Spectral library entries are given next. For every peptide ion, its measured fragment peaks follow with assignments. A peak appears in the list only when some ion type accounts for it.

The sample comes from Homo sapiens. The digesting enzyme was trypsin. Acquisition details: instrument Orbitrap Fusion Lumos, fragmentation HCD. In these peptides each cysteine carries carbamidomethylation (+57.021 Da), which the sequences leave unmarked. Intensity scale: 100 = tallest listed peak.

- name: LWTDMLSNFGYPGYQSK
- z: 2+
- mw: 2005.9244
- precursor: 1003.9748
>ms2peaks
159.09/8 = immonium W
234.15/5 = y2
272.18/13 = a2
300.17/16 = b2
318.15/6 = int. GYP
344.19/5 = y3-H2O
345.18/6 = y3-NH3
348.12/8 = int. TDM
362.20/7 = y3
403.16/6 = int. WTD
446.21/13 = int. MLSN
461.21/5 = int. TDML
516.25/5 = b4
525.27/5 = y4
533.24/5 = int. PGYQS
582.29/6 = y5
647.29/6 = b5
661.33/8 = y6-H2O
679.35/100 = y6
842.41/8 = y7
899.43/16 = y8
1046.50/9 = y9
1160.54/7 = y10
1247.58/17 = y11
1360.66/7 = y12
1707.78/4 = y15
1708.78/6 = y15 M+1
Confidence in the match: very strong